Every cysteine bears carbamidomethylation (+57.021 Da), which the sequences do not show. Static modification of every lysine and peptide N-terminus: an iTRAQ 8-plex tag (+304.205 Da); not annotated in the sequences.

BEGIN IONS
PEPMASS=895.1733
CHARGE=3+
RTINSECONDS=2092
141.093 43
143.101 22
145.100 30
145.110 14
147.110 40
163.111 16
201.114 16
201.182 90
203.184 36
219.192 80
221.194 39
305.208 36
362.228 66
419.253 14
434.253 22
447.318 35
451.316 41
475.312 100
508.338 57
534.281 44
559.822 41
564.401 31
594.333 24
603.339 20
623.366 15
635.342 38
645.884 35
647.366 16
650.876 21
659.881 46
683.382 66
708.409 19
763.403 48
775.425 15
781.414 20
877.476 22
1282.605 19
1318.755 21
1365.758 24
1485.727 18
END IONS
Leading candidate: EHKDSLPPYTVEDLK, probability 0.99
Modified residues: only the fixed ones
Elemental formula: C100[13C]21H195N28[15N]3O36
Precursor error: -0.6 ppm
Explained intensity: 27%
Bond coverage: 7 of 14
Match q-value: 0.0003
Stretches of unproven order: H2-D4, P8-D13
Annotated peaks: b1 434.253, y1 451.316, b4^2 559.822, y2 564.401, b5-H2O^2 594.333, b5^2 603.339, b6-H2O^2 650.876, b6^2 659.881, y9^2 683.382, b7^2 708.409, b6 1318.755, y9 1365.758

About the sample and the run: Source organism: Penaeus vannamei. Sample details: material: hepatopancreas; treatment: white spot syndrome virus infection; time: 12 h post infection. The digest was prepared with trypsin. Spectra from Q Exactive HF.